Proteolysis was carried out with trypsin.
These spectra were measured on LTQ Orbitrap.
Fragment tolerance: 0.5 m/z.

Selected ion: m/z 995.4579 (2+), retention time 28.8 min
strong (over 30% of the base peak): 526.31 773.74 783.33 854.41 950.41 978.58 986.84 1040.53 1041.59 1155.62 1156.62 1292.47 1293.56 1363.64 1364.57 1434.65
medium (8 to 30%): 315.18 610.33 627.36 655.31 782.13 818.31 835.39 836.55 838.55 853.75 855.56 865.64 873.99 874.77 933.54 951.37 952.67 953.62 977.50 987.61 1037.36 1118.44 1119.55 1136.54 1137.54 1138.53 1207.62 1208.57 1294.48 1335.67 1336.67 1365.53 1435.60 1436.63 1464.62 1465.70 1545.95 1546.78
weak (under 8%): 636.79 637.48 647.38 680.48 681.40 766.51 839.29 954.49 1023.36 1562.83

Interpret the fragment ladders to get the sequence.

With a charge of 2+, the precursor at m/z 995.4579 amounts to 1988.901 Da as a neutral molecule.

Reading from the C-terminal end, the y series starts at water plus a proton (19.018):
y ion 526.31: +507.29 = an unresolved gap
y ion 655.31: +129.00 = E
y ion 783.33: +128.02 = K/Q
y ion 854.41: +71.08 = A
y ion 1040.53: +186.12 = maybe W, or A + D, or E + G, or S + V; order not shown
y ion 1155.62: +115.09 = D
y ion 1292.47: +136.85 = H
y ion 1363.64: +71.17 = A
y ion 1434.65: +71.01 = A
y ion 1562.83: +128.18 = K/Q
What remains between the final y ion and the whole peptide (MH+)? 427.08 = an unresolved gap

b series, read from the N-terminus, beginning at a proton (1.007):
b ion 315.18: +314.17 = maybe K/Q + W; order not shown
b ion 627.36: +312.18 = a gap consistent with R + R
b ion 835.39: +208.03 = maybe A + H; order not shown
b ion 950.41: +115.02 = D
b ion 1037.36: +86.95 = S
b ion 1136.54: +99.18 = V
b ion 1207.62: +71.08 = A
b ion 1335.67: +128.05 = K/Q
b ion 1464.62: +128.95 = E
Spacing between the final b ion and MH+ minus water: 507.28 = an unresolved gap

The complement of y 1562.83 lies 112.91 from b 315.18: L/I

Putting the steps together: <gap 314.17>L(K/Q)AAHDSVA(K/Q)E<gap 507.29>. This is not a full sequence. Any L could be I.

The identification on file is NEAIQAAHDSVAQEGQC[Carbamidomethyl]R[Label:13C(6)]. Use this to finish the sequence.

NEA weighs 314.123, for the gap of 314.17.
GQC[Carbamidomethyl]R[Label:13C(6)] weighs 507.232, for the gap of 507.29.
Whole peptide: calculated 1988.907 Da, measured 1988.901.

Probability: 99%
What each peak is: 315.18 b3; 526.31 y4; 610.33 b6-NH3; 627.36 b6; 655.31 y5; 680.48 b7-H2O; 681.40 b7-NH3; 766.51 y6-NH3; 782.13 y14^2; 783.33 y6; 818.31 b8-NH3; 835.39 b8; 836.55 b8 M+1; 838.55 y15^2; 854.41 y7; 855.56 y7 M+1; 873.99 y16^2; 950.41 b9; 951.37 b9 M+1; 986.84 precursor-H2O^2; 1023.36 y9-NH3; 1037.36 b10; 1040.53 y9; 1041.59 y9 M+1; 1118.44 b11-H2O; 1119.55 b11-NH3; 1136.54 b11; 1155.62 y10; 1156.62 y10 M+1; 1207.62 b12; 1208.57 b12 M+1; 1292.47 y11; 1293.56 y11 M+1; 1335.67 b13; 1336.67 b13 M+1; 1363.64 y12; 1364.57 y12 M+1; 1434.65 y13; 1435.60 y13 M+1; 1464.62 b14; 1562.83 y14